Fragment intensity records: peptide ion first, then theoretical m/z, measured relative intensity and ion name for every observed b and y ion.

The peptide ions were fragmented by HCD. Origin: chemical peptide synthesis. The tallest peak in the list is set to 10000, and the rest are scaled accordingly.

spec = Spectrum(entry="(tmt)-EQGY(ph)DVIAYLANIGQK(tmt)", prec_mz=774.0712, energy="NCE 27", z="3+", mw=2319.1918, mz_array=[376.2757, 394.7450, 504.3343, 561.3558, 568.3373, 674.4398, 788.4828, 859.5199, 902.3494, 972.6039, 1001.4178, 1114.5020, 1135.6672, 1185.5391, 1206.7043, 1348.6024, 1532.7235], intensity_array=[2200, 300, 1500, 10000, 300, 1600, 2600, 2300, 600, 400, 2000, 1300, 300, 2300, 300, 1000, 200], ion=["y1", "y5^2", "y2", "y3", "y8^2", "y4", "y5", "y6", "b5", "y7", "b6", "b7", "y8", "b8", "y9", "b9", "b11"])

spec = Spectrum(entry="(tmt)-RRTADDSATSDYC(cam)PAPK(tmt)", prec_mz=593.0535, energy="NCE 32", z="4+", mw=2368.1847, mz_array=[237.1679, 321.2128, 376.2757, 401.2281, 415.2457, 469.2338, 472.7592, 473.3285, 523.5883, 544.3656, 551.7938, 576.9318, 602.3176, 641.4184, 643.4201, 645.8336, 703.3471, 770.8612, 784.8787, 829.4842, 864.8941, 944.5111, 948.9390], intensity_array=[1500, 800, 800, 300, 700, 1700, 1200, 10000, 300, 700, 200, 200, 200, 3999, 300, 300, 9600, 200, 4099, 100, 800, 100, 200], ion=["y2^2", "y4^2", "y1", "y5^2", "b5^2", "b11^3", "b6^2", "y2", "b12^3", "y3", "b8^2", "b13^3", "b9^2", "y4", "b3", "b10^2", "b11^2", "y12^2", "b12^2", "b5", "b13^2", "b6", "b15^2"])

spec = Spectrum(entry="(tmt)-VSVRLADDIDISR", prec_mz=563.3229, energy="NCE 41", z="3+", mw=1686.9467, mz_array=[175.1190, 262.1510, 329.2386, 336.2237, 375.2350, 392.7657, 416.2707, 428.2843, 485.7978, 490.2620, 515.3391, 543.3113, 587.3148, 599.8533, 603.3461, 636.8489, 657.3668, 680.3650, 713.9088, 718.3730, 833.4000, 904.4371, 1017.5211, 1085.6152, 1313.7262], intensity_array=[5801, 1100, 1600, 2400, 9502, 300, 3101, 500, 4900, 1700, 1600, 8599, 100, 1000, 3899, 200, 10000, 700, 300, 2900, 1500, 1400, 700, 200, 200], ion=["y1", "y2", "b1", "b4^2", "y3", "b5^2", "b2", "b6^2", "b7^2", "y4", "b3", "b8^2", "y10^2", "b9^2", "y5", "y11^2", "b10^2", "y12^2", "b11^2", "y6", "y7", "y8", "y9", "b8", "b10"])

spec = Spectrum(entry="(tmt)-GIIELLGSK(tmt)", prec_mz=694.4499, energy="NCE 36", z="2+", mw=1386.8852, mz_array=[287.1917, 376.2757, 400.2757, 463.3078, 513.3598, 520.3292, 633.4133, 642.4024, 746.4974, 755.4865, 868.5705, 875.5400, 925.5920, 988.6240, 1012.6240, 1101.7081], intensity_array=[3501, 2600, 6899, 2100, 4900, 10000, 5801, 8799, 5200, 7900, 5200, 5298, 1899, 5098, 1000, 1000], ion=["b1", "y1", "b2", "y2", "b3", "y3", "y4", "b4", "y5", "b5", "b6", "y6", "b7", "y7", "b8", "y8"])